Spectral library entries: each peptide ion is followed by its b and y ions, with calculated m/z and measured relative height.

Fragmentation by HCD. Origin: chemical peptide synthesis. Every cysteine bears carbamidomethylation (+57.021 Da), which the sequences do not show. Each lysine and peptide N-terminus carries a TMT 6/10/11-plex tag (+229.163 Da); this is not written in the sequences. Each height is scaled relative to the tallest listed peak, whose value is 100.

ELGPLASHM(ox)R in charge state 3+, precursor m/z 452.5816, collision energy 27
	(175.119,3) (y1)
	(230.110,5) (y3²⁺)
	(273.626,9) (y4²⁺)
	(309.145,10) (y5²⁺)
	(322.154,4) (y2)
	(359.213,4) (b1)
	(414.213,5) (y7²⁺)
	(442.724,1) (y8²⁺)
	(459.213,12) (y3)
	(472.297,5) (b2)
	(517.795,2) (b8²⁺)
	(529.318,100) (b3)
	(546.245,26) (y4)
	(617.282,28) (y5)
	(730.366,6) (y6)
	(739.455,18) (b5)
	(810.492,4) (b6)
	(897.524,2) (b7)

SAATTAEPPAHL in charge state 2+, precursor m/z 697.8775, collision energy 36
	(269.161,50) (y2)
	(317.202,6) (b1)
	(340.198,3) (y3)
	(388.239,7) (b2)
	(437.251,14) (y4)
	(459.276,12) (b3)
	(534.303,69) (y5)
	(560.324,13) (b4)
	(632.330,6) (b11²⁺)
	(661.372,22) (b5)
	(732.409,33) (b6)
	(861.452,100) (b7)
	(958.504,7) (b8)
	(1055.557,1) (b9)
	(1126.594,8) (b10)

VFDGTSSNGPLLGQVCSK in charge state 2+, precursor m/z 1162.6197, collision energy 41
	(329.239,68) (b1)
	(376.276,34) (y1)
	(463.308,35) (y2)
	(476.307,28) (b2)
	(591.334,100) (b3)
	(623.338,53) (y3)
	(648.355,18) (b4)
	(722.407,29) (y4)
	(749.403,19) (b5)
	(836.435,15) (b6)
	(850.465,8) (y5)
	(907.487,37) (y6)
	(923.467,6) (b7)
	(1020.571,15) (y7)
	(1037.510,13) (b8)
	(1094.532,18) (b9)
	(1230.708,4) (y9)
	(1304.668,6) (b11)